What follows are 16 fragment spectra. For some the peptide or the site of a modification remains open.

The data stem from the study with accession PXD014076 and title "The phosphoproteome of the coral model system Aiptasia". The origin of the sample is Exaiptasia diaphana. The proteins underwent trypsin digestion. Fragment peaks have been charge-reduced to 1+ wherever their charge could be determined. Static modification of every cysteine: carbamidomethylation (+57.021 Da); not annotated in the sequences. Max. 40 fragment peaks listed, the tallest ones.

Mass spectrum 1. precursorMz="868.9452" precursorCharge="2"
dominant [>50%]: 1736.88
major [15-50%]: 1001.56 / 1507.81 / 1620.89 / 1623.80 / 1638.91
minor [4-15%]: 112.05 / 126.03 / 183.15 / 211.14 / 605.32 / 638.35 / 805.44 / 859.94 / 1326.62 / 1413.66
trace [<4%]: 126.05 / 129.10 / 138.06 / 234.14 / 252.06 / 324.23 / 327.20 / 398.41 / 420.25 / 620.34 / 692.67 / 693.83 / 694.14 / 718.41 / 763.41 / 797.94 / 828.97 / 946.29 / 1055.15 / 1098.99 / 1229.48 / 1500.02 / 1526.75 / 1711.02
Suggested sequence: IPLSGTS(+79.97)PVSLGQSVSK
Probability correct: 80%
Competing matches: IPLSGT(+79.97)SPVSLGQSVSK (15%)
Peak assignments, assuming the first: 129.10 y1-H2O; 183.15 a2; 211.14 b2; 234.14 y2; 324.23 b3; 420.25 y4; 605.32 y6; 638.35 b7-H3PO4; 718.41 y7; 763.41 y16-H3PO4²⁺; 805.44 y8; 859.94 prec-H2O²⁺; 1001.56 y10; 1326.62 y13; 1413.66 y14; 1526.75 y15; 1623.80 y16; 1736.88 prec

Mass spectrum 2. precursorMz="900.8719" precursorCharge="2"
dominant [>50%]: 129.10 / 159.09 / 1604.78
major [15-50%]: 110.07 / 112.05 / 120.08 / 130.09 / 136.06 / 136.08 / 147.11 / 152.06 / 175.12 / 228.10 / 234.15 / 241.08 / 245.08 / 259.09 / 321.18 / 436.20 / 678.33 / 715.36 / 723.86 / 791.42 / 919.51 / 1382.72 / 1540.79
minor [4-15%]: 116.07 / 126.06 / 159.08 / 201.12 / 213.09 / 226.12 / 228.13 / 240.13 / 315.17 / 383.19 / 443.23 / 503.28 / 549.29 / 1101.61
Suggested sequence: SAS(+79.97)EM(+15.99)S(+79.97)IKLEIDSSK
Probability correct: 85%
Competing matches: S(+79.97)ASEM(+15.99)S(+79.97)IKLEIDSSK (15%)
Chemical formula: C67H119N17O34P2S
Peak assignments, assuming the first: 129.10 y1-H2O; 130.09 y1-NH3; 147.11 y1; 159.08 b2; 228.10 b3-H3PO4; 234.15 y2; 321.18 y3; 436.20 y4; 549.29 y5; 678.33 y6; 791.42 y7; 919.51 y8; 1101.61 y10-H3PO4

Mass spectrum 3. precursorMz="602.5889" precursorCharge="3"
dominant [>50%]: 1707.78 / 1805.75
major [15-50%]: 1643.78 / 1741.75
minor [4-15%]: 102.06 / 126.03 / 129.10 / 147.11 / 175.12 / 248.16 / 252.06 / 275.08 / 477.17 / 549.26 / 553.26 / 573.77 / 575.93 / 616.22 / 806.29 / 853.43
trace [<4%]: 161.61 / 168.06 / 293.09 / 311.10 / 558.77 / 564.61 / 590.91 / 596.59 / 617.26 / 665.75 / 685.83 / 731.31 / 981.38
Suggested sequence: RNS(+79.97)SGSHM(+15.99)YDVVETK
Probability correct: 30%
Competing matches: RNSS(+79.97)GSHM(+15.99)YDVVETK (30%); RNSSGS(+79.97)HM(+15.99)YDVVETK (30%)
Peak assignments, assuming the first: 102.06 immonium E; 129.10 y1-H2O; 147.11 y1; 248.16 y2; 477.17 b8²⁺; 596.59 prec-H2O³⁺; 616.22 b10²⁺; 665.75 b11²⁺; 806.29 b7; 853.43 y7; 1805.75 prec

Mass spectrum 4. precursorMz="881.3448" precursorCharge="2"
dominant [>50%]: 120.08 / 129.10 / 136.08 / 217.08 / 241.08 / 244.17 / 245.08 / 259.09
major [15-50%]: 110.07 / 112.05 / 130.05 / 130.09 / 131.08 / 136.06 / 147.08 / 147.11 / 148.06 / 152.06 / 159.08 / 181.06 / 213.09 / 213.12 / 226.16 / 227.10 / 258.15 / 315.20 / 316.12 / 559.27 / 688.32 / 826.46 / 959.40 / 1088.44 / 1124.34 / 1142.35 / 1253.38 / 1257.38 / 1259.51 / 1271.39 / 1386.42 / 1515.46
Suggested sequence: SAVFGNES(+79.97)SDEEDAPK
Probability correct: 65%
Competing matches: SAVFGNESS(+79.97)DEEDAPK (35%)
Peak assignments, assuming the first: 120.08 immonium F; 129.10 y1-H2O; 130.09 y1-NH3; 131.08 a2; 147.11 y1; 159.08 b2; 226.16 y2-H2O; 244.17 y2; 258.15 b3; 315.20 y3; 316.12 internal EDA; 559.27 y5; 688.32 y6; 959.40 y9-H3PO4; 1088.44 y10-H3PO4; 1259.51 y12-H3PO4

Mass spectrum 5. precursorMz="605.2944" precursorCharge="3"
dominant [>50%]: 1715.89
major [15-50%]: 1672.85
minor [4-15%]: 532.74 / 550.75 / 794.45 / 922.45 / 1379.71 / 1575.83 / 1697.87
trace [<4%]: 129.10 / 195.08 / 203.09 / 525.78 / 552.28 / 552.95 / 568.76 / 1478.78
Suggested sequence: AS(+79.97)PVSNKKPTTSNSSTK
Probability correct: 90%
Chemical formula: C71H125N22O31P
Peak assignments: 129.10 y1-H2O; 525.78 y10²⁺; 794.45 b8-H3PO4; 922.45 y9; 1379.71 y13; 1478.78 y14; 1575.83 y15

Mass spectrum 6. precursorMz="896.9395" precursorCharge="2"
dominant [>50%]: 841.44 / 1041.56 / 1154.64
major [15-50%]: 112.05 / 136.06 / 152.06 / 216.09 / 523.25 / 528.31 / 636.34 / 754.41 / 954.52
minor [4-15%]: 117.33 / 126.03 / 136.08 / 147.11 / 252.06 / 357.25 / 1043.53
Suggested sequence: ATS(+79.97)EGLISLSPEPGQVK
Probability correct: 60%
Competing matches: AT(+79.97)SEGLISLSPEPGQVK (30%)
Peak assignments, assuming the first: 147.11 y1; 528.31 y5; 754.41 y7; 841.44 y8; 954.52 y9; 1041.56 y10; 1154.64 y11

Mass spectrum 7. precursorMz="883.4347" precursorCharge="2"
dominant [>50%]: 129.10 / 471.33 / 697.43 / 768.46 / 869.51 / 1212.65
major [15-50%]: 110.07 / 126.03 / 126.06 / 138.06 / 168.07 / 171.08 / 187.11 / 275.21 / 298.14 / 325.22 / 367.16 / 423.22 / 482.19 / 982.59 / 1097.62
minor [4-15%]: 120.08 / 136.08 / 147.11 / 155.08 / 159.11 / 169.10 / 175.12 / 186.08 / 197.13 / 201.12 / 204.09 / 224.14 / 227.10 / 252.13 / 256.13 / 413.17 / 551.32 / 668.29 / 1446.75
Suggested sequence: VSS(+79.97)SLDDLTAPEPVKK
Probability correct: 80%
Competing matches: VSSS(+79.97)LDDLTAPEPVKK (10%); VS(+79.97)SSLDDLTAPEPVKK (10%)
Peak assignments, assuming the first: 129.10 y1-H2O; 147.11 y1; 159.11 a2; 169.10 b2-H2O; 187.11 b2; 197.13 internal PV; 201.12 internal SL; 227.10 internal PE; 256.13 b3-H3PO4; 275.21 y2; 298.14 internal APE; 325.22 internal PVK; 423.22 internal PEPV; 471.33 y4; 551.32 internal PEPVK; 697.43 y6; 768.46 y7; 869.51 y8; 982.59 y9; 1097.62 y10; 1212.65 y11

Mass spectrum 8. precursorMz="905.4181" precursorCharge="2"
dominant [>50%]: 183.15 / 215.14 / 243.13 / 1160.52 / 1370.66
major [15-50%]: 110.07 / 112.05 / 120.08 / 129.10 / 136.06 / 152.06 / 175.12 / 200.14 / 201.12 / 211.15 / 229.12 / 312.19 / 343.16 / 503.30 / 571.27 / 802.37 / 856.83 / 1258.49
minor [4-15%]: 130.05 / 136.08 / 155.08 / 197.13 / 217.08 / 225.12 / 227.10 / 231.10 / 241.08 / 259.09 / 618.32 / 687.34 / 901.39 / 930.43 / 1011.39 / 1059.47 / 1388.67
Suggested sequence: ELVPITEQDS(+79.97)DTNLR
Probability correct: 99%
Chemical formula: C72H121N20O32P
Peak assignments: 175.12 y1; 183.15 internal PI-CO; 197.13 internal VP; 211.15 internal PI; 215.14 a2; 217.08 internal DT; 225.12 b2-H2O; 231.10 internal TE; 243.13 b2; 312.19 internal PIT; 503.30 y4; 618.32 y5; 687.34 y6-H3PO4; 802.37 y7-H3PO4; 930.43 y8-H3PO4; 1011.39 y8-NH3; 1059.47 y9-H3PO4; 1160.52 y10-H3PO4; 1258.49 y10; 1370.66 y12-H3PO4

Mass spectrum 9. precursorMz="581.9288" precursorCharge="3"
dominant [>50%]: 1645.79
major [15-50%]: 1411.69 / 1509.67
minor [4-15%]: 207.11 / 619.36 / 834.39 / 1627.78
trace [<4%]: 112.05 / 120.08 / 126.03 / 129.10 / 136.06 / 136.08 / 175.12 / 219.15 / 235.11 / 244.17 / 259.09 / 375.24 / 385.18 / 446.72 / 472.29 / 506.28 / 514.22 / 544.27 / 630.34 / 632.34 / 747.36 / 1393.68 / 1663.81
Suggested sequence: SFGENDTTPRS(+79.97)PTVR
Probability correct: 85%
Chemical formula: C69H111N22O29P
Peak assignments: 120.08 immonium F; 175.12 y1; 207.11 a2; 235.11 b2; 375.24 y3; 446.72 y7²⁺; 472.29 y4; 1411.69 y13-H3PO4; 1509.67 y13

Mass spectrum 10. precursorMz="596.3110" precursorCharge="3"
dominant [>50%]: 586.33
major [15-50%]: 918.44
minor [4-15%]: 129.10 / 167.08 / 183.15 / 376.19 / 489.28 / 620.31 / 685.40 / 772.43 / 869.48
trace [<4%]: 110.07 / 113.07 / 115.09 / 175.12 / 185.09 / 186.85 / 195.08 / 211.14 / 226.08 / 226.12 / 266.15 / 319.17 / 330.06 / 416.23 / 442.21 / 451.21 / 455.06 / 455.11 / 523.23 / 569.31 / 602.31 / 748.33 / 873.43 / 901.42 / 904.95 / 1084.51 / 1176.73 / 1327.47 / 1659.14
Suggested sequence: LGPQHSPSNPSVPLGGSR
Probability correct: 99%
Chemical formula: C76H123N25O25
Peak assignments: 110.07 immonium H; 167.08 internal SP-H2O; 175.12 y1; 183.15 internal PL-CO; 185.09 internal SP; 211.14 internal PL; 226.12 internal PQ; 319.17 y3; 376.19 y4; 451.21 b9-NH3²⁺; 489.28 y5; 569.31 y6-NH3; 586.33 y6; 602.31 b6-H2O; 620.31 b6; 685.40 y7; 772.43 y8; 869.48 y9; 918.44 b9; 1084.51 b11-H2O

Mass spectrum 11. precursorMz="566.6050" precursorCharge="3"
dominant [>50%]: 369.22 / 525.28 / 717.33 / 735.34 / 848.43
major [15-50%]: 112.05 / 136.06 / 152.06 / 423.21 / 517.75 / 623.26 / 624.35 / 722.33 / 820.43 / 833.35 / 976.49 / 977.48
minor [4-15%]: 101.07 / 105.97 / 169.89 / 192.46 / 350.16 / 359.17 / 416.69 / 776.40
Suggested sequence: RNFETSIQVSS(+79.97)PPR
Probability correct: 80%
Competing matches: RNFETSIQVS(+79.97)SPPR (10%)
Peak assignments, assuming the first: 101.07 immonium Q; 359.17 b6-H2O²⁺; 369.22 y3; 416.69 y7-H2O²⁺; 525.28 y5-H3PO4; 623.26 y5; 624.35 y6-H3PO4; 717.33 b6-H2O; 722.33 y6; 735.34 b6; 820.43 a7; 833.35 y7-NH3; 848.43 b7; 976.49 b8

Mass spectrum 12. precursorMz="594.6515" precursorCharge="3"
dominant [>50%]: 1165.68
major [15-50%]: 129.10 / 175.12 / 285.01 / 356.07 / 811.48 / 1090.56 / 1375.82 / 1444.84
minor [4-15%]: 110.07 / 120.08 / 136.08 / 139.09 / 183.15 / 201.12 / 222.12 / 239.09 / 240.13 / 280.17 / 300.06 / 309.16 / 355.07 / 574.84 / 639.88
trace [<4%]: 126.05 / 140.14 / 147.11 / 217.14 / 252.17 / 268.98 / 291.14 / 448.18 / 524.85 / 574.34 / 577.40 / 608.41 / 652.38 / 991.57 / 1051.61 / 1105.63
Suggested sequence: (-17.03)-QKS(+79.97)PLPTRPLQNLAR
Probability correct: 90%
Chemical formula: C75H129N24O24P
Peak assignments: 175.12 y1; 222.12 b2-H2O; 240.13 b2; 309.16 b3-H3PO4; 574.34 y10-H2O²⁺; 574.84 y10-NH3²⁺; 639.88 y11²⁺; 811.48 y7; 1051.61 y9-NH3; 1165.68 y10; 1375.82 y12; 1444.84 y13-H3PO4

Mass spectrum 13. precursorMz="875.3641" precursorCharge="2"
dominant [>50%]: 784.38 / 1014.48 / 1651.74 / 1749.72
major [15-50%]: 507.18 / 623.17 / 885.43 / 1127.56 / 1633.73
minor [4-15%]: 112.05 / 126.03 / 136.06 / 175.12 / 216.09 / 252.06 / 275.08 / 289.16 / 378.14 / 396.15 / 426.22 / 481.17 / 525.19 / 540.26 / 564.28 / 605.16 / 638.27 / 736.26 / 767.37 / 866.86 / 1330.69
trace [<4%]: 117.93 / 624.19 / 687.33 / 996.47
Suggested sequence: (-17.03)-QNS(+79.97)TEIETPFNHNR
Probability correct: 60%
Competing matches: (-17.03)-QNST(+79.97)EIETPFNHNR (40%)
Peak assignments, assuming the first: 175.12 y1; 289.16 y2; 396.15 b4-H3PO4; 426.22 y3; 525.19 b5-H3PO4; 540.26 y4; 564.28 y9²⁺; 605.16 b5-H2O; 623.17 b5; 638.27 b6-H3PO4; 687.33 y5; 736.26 b6; 784.38 y6; 866.86 prec-NH3²⁺; 885.43 y7; 996.47 y8-H2O; 1014.48 y8; 1127.56 y9; 1749.72 prec

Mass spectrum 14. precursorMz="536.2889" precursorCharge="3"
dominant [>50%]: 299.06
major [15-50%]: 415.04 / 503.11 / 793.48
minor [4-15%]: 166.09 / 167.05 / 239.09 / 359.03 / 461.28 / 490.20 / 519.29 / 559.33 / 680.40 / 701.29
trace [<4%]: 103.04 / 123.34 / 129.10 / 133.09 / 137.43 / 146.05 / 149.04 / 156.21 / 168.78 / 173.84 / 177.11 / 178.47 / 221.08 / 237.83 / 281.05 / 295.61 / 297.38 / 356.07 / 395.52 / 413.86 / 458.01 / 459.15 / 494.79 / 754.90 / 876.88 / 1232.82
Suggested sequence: VM(+15.99)NEPNILEYLKK
Probability correct: 90%
Chemical formula: C72H119N17O22S
Peak assignments: 129.10 y1-H2O; 490.20 b4; 559.33 y9²⁺; 680.40 y5; 701.29 b6; 793.48 y6

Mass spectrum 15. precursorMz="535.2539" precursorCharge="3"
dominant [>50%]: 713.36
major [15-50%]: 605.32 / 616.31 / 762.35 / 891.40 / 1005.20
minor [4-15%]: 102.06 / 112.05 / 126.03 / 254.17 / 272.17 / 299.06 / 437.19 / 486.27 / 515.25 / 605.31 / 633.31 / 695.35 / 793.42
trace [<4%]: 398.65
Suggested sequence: VRT(+79.97)PVEEPTDQPR
Probability correct: 99%
Chemical formula: C64H107N20O26P
Peak assignments: 102.06 immonium E; 272.17 y2; 437.19 b3; 515.25 y4; 605.32 a5; 616.31 y5; 633.31 b5; 695.35 y6-H2O; 713.36 y6; 762.35 b6; 793.42 b7-H3PO4; 891.40 b7

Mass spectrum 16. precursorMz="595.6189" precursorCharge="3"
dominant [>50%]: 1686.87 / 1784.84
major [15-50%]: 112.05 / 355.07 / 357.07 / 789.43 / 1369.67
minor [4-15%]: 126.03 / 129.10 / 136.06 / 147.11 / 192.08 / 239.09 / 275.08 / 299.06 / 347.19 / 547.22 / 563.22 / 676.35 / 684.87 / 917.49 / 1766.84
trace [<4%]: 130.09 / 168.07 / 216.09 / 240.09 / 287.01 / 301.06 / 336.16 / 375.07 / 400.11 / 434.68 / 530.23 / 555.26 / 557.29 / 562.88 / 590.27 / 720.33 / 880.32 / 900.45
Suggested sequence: RSS(+79.97)DKDVQLTIDAEK
Probability correct: 50%
Competing matches: RS(+79.97)SDKDVQLTIDAEK (40%)
Peak assignments, assuming the first: 129.10 y1-H2O; 130.09 y1-NH3; 147.11 y1; 336.16 b6-H3PO4²⁺; 347.19 y3; 434.68 b7²⁺; 555.26 b9²⁺; 676.35 y6; 789.43 y7; 917.49 y8; 1784.84 prec